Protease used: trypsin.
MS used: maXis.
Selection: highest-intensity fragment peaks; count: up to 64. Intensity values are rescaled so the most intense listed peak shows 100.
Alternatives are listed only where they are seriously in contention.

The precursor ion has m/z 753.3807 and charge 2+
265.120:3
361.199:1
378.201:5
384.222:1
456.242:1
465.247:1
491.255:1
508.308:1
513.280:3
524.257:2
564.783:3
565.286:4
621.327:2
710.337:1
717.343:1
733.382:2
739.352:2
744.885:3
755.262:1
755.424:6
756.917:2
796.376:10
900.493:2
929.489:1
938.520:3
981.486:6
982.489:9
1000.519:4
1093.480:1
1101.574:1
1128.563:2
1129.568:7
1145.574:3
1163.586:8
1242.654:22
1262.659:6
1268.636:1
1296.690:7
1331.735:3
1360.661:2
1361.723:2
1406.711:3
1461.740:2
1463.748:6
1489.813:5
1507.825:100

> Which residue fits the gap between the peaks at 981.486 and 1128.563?
Gap 147.077: phenylalanine (F), residue mass 147.068.

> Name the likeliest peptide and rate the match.
1. TYLFK[Carbamidomethyl]GSQYWR [0.90]

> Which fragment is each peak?
265.120 (b2); 361.199 (y2); 378.201 (b3); 491.255 (y7(2+)); 524.257 (y3); 564.783 (y8(2+)); 621.327 (y9(2+)); 739.352 (y5); 796.376 (y6); 981.486 (y7); 982.489 (b8); 1128.563 (y8); 1145.574 (b9)